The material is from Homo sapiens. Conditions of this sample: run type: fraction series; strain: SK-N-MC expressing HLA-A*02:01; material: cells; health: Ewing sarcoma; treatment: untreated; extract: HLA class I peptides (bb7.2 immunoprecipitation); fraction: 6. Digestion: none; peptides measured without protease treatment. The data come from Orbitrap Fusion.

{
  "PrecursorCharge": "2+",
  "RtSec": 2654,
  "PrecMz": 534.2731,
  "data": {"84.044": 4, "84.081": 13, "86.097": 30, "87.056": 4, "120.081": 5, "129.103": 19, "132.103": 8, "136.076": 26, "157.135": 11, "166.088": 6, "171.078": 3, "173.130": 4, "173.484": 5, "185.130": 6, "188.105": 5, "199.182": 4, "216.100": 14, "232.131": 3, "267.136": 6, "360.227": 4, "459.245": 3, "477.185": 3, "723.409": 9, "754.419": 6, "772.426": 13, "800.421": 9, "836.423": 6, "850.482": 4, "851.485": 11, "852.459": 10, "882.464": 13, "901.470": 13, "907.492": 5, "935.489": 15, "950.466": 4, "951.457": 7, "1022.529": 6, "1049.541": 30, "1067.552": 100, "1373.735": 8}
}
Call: NTESYLKNV
Reliability: 0.99
Modifications: none; Molecular formula: C46H74N12O17; Monoisotopic mass: 1066.5295 Da; Error: +2.0 ppm; Intensity explained: 54%; From protein: DNA replication complex GINS protein SLD5 (GINS4, Q9BRT9); Organism: Homo sapiens
Peak labels: 84.044 E-H2O immonium; 84.081 K-NH3 immonium; 86.097 L/I immonium; 87.056 a1; 136.076 Y immonium; 188.105 a2; 216.100 b2; 232.131 y2; 360.227 y3; 723.409 y6; 836.423 b7; 852.459 y7; 935.489 y8-H2O; 950.466 b8; 1067.552 prec